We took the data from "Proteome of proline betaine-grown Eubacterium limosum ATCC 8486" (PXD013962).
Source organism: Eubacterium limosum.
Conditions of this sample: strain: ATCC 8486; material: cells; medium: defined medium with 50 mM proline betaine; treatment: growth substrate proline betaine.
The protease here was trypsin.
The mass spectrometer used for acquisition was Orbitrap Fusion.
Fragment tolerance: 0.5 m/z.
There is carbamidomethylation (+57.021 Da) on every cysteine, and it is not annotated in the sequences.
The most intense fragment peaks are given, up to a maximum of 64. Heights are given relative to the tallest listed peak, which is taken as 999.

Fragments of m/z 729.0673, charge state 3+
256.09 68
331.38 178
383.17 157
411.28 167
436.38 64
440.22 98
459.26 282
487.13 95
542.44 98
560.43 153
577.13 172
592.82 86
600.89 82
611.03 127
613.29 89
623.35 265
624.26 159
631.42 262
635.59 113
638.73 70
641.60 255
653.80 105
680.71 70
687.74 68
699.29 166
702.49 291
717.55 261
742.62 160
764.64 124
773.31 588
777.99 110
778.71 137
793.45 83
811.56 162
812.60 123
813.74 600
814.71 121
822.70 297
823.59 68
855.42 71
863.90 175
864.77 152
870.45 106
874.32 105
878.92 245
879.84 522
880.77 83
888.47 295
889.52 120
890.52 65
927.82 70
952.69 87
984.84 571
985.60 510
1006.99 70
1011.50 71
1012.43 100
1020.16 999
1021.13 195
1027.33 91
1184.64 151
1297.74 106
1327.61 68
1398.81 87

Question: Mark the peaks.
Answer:
mz,ion
331.38,y3
411.28,b4-18
459.26,y4
542.44,b5 or y5-18
560.43,y5
592.82,b13^2
600.89,y12^2
623.35,b6-18
631.42,y6
635.59,y13-18^2
641.60,b6
687.74,y14^2
702.49,y7
742.62,b15^2
773.31,y16^2
777.99,b16^2
793.45,b8-18
811.56,b8
813.74,b17^2
822.70,y17^2
863.90,b18^2
878.92,y18^2
888.47,y8
889.52,y8 isotope
984.84,b20^2
1020.16,b21^2
1184.64,b13
1297.74,b14

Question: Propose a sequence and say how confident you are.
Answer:
1. EEGLLVGISSGAALWAATQLAK 0.99

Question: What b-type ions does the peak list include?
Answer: b6, b8, b13, b14, b15, b16, b17, b18, b20 and b21.

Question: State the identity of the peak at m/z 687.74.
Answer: It is y14^2 at m/z 687.74: the last 14 residues (SSGAALWAATQLAK), charge 2+.

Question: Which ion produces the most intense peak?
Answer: Peak m/z 1020.16 -> b21^2: the first 21 residues (EEGLLVGISSGAALWAATQLA), charge 2+.

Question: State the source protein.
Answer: Cysteine synthase (B2M23_08270, A0AAC9QTX2), residues 261 to 282 (not unique: other genes encoding it, 2).